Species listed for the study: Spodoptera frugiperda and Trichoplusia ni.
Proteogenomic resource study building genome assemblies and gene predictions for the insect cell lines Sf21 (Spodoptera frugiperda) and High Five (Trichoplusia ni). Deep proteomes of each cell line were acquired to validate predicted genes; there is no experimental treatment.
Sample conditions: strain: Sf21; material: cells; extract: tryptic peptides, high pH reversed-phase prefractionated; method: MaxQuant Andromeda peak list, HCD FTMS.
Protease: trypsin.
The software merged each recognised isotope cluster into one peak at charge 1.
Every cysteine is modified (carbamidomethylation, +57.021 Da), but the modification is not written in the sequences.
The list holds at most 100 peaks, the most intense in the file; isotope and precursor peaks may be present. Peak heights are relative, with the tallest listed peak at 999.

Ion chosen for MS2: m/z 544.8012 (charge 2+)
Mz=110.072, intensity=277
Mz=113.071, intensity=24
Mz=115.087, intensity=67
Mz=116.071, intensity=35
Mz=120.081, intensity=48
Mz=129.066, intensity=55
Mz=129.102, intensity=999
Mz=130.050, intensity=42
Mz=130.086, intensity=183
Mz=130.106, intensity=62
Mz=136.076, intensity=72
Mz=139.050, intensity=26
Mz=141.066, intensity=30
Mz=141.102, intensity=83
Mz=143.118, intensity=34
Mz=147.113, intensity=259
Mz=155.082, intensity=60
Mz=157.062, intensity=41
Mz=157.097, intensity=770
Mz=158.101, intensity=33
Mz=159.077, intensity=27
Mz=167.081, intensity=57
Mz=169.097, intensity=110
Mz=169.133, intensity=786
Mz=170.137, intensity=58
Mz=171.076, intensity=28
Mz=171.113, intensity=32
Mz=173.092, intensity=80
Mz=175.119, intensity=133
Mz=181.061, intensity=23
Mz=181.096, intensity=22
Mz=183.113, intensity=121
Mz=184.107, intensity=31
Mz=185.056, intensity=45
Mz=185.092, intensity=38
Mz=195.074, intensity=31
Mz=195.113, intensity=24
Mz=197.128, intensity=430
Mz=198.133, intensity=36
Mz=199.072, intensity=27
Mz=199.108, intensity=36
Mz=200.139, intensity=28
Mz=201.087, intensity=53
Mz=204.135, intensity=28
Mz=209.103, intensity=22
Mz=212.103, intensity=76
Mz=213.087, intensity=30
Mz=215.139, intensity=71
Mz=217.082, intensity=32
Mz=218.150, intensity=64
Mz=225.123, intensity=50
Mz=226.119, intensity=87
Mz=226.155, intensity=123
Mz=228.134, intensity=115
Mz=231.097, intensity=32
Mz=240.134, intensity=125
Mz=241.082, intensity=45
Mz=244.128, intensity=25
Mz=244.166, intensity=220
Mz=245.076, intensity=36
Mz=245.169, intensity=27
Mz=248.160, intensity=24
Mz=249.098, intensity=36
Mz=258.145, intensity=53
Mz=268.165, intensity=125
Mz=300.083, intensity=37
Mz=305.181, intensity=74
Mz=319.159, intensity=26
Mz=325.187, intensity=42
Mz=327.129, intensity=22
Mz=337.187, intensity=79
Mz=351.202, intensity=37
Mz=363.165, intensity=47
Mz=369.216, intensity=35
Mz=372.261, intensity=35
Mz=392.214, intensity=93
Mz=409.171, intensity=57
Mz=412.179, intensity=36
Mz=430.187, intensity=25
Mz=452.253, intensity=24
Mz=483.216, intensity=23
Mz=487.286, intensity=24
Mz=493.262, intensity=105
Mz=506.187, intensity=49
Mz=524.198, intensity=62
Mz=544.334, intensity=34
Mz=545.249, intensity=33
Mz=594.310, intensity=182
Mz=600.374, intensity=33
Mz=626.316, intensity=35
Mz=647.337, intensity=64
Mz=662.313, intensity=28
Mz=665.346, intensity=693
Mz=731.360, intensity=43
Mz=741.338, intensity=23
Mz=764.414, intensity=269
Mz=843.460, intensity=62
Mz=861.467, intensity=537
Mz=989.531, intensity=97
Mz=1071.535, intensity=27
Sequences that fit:
- VGAPVATTSSAK	0.99
Share of listed intensity explained: 68%
Neutral mass: 1087.588 Da
Residues whose order the peaks leave open: none
Ions assigned:
ion	m/z
int GA	129.066
a2	129.102
y1-NH3	130.086
a2 isotope	130.106
int SA-H2O	141.066
int AP-CO	141.102
int VA-CO	143.118
y1	147.113
int AT-H2O	155.082
b2	157.097
b2 isotope	158.101
int SA	159.077
int AP	169.097
int PV-CO	169.133
int PV-CO isotope	170.137
int VA	171.113
int AT	173.092
int PV	197.128
int PV isotope	198.133
a3	200.139
y2	218.150
int GAP	226.119
b3	228.134
int APV	268.165
y3	305.181
b4	325.187
int PVAT	369.216
y4	392.214
y5	493.262
y6	594.310
y7-H2O	647.337
y7	665.346
y8	764.414
y9-H2O	843.460
y9	861.467
y11	989.531